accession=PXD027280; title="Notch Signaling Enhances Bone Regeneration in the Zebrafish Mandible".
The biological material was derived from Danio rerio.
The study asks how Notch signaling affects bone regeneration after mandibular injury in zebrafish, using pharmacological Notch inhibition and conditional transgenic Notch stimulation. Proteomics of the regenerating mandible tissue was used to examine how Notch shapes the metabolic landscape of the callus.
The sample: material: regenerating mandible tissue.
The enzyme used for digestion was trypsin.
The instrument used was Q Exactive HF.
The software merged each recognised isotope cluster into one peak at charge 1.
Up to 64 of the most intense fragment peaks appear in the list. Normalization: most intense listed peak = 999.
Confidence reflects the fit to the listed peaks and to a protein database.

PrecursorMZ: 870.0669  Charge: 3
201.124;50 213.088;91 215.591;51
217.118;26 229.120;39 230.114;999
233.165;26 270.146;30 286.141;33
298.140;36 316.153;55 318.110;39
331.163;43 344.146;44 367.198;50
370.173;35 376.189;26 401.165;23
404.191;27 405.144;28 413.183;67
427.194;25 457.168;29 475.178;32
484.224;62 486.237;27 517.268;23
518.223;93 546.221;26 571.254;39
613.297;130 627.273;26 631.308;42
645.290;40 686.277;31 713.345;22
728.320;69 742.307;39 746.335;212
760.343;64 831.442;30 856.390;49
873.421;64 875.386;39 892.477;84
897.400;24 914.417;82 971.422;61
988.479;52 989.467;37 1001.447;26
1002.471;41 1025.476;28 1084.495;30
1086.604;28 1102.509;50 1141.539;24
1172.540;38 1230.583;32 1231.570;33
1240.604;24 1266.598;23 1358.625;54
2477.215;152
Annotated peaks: y4 (517.268) | y5 (631.308) | y5++ (316.153) | y12 (1358.625) | b2 (229.120) | b3 (376.189) | b7 (746.335) | b8 (875.386) | y5-H2O (613.297) | b7-H2O (728.320) | a2 (201.124)
Proposed peptides:
#1 DIFSDPAEDIFSDPLSDINSE(+57.02)PK [25%]
#2 DIFSDPAEDIFSDPLSDINSEPK(+57.02) [15%]
The site of the modification is ambiguous.